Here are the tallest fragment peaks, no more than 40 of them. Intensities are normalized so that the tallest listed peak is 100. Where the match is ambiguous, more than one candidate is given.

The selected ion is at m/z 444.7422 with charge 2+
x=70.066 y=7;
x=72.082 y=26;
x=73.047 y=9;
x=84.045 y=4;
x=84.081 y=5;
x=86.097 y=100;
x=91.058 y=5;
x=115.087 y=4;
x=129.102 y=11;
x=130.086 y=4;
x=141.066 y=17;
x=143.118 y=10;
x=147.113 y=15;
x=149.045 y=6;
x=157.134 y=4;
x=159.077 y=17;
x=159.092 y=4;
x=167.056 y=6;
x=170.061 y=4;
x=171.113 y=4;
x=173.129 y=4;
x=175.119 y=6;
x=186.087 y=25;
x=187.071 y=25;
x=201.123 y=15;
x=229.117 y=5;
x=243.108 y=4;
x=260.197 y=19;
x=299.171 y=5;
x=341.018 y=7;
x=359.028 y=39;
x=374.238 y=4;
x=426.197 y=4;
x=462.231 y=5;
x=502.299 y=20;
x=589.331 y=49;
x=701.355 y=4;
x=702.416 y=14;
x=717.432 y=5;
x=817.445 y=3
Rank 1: ADLSGANLK (confidence 99%)
Mods: none
Elemental formula: C37H65N11O14
Mass error: -1.6 ppm
Explained intensity: 66%
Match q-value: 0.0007
Measured neutral mass: 887.470 Da
Residues whose order the peaks leave open: G5-A6
What each peak is:
mz,ion
147.113,y1
260.197,y2
374.238,y3
502.299,y5
589.331,y6
702.416,y7
817.445,y8
187.071,b2
129.102,y1-H2O
130.086,y1-NH3
426.197,b5-H2O
159.077,a2
173.129,LS-CO internal
186.087,AN internal
201.123,LS internal
229.117,DL internal
243.108,GAN internal
299.171,ANL internal
84.081,immonium K-NH3
86.097,immonium L/I

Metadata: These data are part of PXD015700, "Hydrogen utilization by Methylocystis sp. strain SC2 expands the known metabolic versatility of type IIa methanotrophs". The sample comes from Methylocystis hydrogenophila. Conditions of this sample: strain: SC2; material: cells. Digestion enzyme: trypsin. The experiment used Q Exactive as its mass spectrometer.